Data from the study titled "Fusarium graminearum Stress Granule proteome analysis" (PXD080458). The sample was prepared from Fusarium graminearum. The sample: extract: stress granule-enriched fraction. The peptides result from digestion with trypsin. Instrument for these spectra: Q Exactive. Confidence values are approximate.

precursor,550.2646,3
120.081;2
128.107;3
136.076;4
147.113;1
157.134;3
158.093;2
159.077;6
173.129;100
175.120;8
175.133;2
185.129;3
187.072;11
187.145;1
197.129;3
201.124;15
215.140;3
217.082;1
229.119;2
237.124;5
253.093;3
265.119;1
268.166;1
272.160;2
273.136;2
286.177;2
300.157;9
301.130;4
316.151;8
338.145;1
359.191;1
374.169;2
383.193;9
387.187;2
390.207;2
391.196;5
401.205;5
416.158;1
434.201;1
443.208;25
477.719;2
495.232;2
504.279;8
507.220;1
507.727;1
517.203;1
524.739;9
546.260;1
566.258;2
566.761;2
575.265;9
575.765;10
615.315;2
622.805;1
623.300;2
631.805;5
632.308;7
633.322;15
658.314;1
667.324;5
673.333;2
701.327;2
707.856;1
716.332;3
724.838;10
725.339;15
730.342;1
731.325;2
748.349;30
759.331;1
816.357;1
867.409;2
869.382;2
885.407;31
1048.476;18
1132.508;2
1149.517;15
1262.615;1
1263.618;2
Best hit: SLDALTYHDELSER - 99%
Monoisotopic mass: 1647.7740 Da | Mass error: -1.2 ppm | Share of listed intensity explained: 90% | Cleavages seen: 11 of 13 | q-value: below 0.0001 | Species: Gibberella zeae | Precursor neutral mass: 1647.772 Da
Annotation: 173.129 a(2) | 885.407 y(7) | 748.349 y(6) | 443.208 y(7)(2+) | 1048.476 y(8) | 633.322 y(5) | 201.124 b(2) | 1149.517 y(9) | 725.339 y(12)(2+) 13C | 187.072 DA internal | 724.838 y(12)(2+) | 575.765 y(9)(2+) 13C | 300.157 LDA internal | 575.265 y(9)(2+) | 524.739 y(8)(2+) | 316.151 b(3) | 175.120 y(1) | 504.279 y(4) | 632.308 y(10)(2+) 13C | 159.077 DA-CO internal | 631.805 y(10)(2+) | 237.124 TY-CO internal | 667.324 y(11)(2+) | 401.205 DALT internal | 391.196 y(3) | 136.076 Y immonium | 301.130 YH internal | 215.140 LT internal | 185.129 AL internal | 197.129 LT-H2O internal | 157.134 AL-CO internal | 253.093 HD internal | 566.761 y(9)-H2O(2+) 13C | 566.258 y(9)-H2O(2+) | 229.119 LD internal | 731.325 y(6)-NH3 | 374.169 y(3)-NH3 | 615.315 y(5)-H2O | 158.093 y(1)-NH3 | 387.187 b(4) | 273.136 YH-CO internal | 286.177 ALT internal | 187.145 LT-CO internal | 658.314 y(11)-H2O(2+) | 265.119 TY internal | 622.805 y(10)-H2O(2+) | 416.158 YHD internal | 217.082 SE internal | 730.342 y(6)-H2O | 1262.615 y(10) | 517.203 TYHD internal | 268.166 ALT-H2O internal | 359.191 a(4) | 434.201 y(7)-H2O(2+)